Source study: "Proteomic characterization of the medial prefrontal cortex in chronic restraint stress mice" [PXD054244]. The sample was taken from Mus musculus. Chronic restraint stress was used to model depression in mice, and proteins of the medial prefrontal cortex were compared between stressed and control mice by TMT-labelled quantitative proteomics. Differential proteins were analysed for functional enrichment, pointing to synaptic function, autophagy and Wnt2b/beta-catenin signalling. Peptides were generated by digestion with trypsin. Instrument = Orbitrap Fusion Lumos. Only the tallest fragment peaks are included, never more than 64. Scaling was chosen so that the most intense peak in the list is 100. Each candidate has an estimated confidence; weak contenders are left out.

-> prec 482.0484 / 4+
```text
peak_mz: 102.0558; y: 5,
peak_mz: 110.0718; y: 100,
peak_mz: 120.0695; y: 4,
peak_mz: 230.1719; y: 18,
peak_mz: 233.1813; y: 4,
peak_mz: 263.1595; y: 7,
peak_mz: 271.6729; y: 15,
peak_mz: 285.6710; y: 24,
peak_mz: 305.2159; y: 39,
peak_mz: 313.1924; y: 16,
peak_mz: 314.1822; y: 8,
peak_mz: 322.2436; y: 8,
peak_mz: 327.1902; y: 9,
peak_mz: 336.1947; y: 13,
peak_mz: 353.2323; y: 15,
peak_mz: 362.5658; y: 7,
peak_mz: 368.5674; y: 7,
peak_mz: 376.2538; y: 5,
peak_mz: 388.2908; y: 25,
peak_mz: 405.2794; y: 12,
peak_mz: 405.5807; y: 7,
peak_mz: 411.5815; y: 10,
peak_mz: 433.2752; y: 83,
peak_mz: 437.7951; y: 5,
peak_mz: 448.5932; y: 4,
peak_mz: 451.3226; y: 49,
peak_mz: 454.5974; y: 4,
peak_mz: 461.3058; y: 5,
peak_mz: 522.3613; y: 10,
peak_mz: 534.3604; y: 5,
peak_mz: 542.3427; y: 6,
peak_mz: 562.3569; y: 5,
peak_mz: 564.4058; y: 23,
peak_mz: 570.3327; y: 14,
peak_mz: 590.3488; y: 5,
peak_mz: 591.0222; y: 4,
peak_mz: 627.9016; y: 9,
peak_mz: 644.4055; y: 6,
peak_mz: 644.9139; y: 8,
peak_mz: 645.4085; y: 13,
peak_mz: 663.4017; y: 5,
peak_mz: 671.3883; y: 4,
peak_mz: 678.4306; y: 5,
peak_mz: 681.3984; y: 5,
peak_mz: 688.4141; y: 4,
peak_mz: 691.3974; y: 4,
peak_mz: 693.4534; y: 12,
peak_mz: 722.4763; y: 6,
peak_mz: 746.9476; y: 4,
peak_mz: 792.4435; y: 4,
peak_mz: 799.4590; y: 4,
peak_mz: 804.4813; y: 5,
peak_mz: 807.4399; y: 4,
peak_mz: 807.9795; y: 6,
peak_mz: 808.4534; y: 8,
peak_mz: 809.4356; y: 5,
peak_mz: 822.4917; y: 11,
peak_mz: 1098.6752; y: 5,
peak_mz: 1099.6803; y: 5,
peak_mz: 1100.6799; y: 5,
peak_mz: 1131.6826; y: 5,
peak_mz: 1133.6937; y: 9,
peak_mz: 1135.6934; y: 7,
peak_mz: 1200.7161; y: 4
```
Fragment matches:
ion	m/z
imm(E)	102.0558
imm(H)	110.0718
b2^2	285.6710
cleaved tag	305.2159
b3-H2O^2	327.1902
b3^2	336.1947
b4^3	368.5674
a1	405.2794
b5^3	411.5815
b1	433.2752
y1	451.3226
b6^3	454.5974
internal TK(tmtpro)	534.3604
a2	542.3427
internal K(tmtpro)E	562.3569
y2	564.4058
b2	570.3327
y5^2	627.9016
internal TK(tmtpro)E	663.4017
b3	671.3883
y6^2	678.4306
b6^2	681.3984
internal K(tmtpro)EE	691.3974
y3	693.4534
y7^2	746.9476
internal TK(tmtpro)EE	792.4435
y4-H2O	804.4813
y4	822.4917
Suggested sequence: (tmtpro)-QHTK(tmtpro)EELK(tmtpro) - firm, 99%
Modified residues: a TMTpro tag on the N-terminus, a TMTpro tag on K4 and a TMTpro tag on K8 | Molecular formula: C67[13C]21H148N16[15N]6O24 | Calculated monoisotopic mass: 1924.1563 Da | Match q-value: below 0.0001 | Species: Mus musculus | Measured neutral mass: 1924.164 Da | Order not shown by the fragments: none